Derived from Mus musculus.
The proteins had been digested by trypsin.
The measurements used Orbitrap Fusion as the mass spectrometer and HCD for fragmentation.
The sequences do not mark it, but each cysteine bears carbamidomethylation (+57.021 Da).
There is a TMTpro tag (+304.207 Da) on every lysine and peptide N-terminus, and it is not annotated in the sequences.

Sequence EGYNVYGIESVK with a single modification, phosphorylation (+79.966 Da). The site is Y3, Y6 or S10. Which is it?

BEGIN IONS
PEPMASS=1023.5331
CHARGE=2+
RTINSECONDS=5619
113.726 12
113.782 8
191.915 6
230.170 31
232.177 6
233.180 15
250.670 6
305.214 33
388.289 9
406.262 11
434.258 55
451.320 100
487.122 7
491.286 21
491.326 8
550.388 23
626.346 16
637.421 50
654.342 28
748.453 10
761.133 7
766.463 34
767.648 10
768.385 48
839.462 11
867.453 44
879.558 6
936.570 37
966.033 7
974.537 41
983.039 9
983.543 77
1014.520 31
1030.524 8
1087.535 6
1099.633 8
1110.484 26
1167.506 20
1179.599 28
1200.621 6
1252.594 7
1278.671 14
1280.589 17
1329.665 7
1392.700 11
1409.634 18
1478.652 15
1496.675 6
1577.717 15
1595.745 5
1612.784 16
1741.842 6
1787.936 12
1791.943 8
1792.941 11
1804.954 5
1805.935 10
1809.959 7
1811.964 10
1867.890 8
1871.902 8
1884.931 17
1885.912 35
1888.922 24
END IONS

The peptide is EGYNVY[Phospho]GIESVK; the site is Y6. Take b3 at 654.342, b4 at 768.385 and b5 at 867.453: this evidence fits Y6 and not Y3. The evidence from y3 at 637.421, y4 at 766.463 and y6 at 936.570 fits Y6 and not S10.

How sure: firm
Marked peaks: 451.320 = y1 +K, 550.388 = y2 +V, 637.421 = y3 +S, 766.463 = y4 +E, 936.570 = y6 +GI, 1179.599 = y7 +Y[Phospho], 1278.671 = y8 +V, 1392.700 = y9 +N, 1612.784 = y11 +GY, 434.258 = b1 +E, 654.342 = b3 +GY, 768.385 = b4 +N, 867.453 = b5 +V, 1110.484 = b6 +Y[Phospho], 1167.506 = b7 +G, 1280.589 = b8 +I, 1409.634 = b9 +E, 1496.675 = b10 +S, 1595.745 = b11 +V, 748.453 = y4-18, 1478.652 = b10-18, 1577.717 = b11-18, 406.262 = a1, 626.346 = a3, 839.462 = a5, 1252.594 = a8, 974.537 = prec-98^2, 1014.520 = prec-18^2, 305.214 = whole tag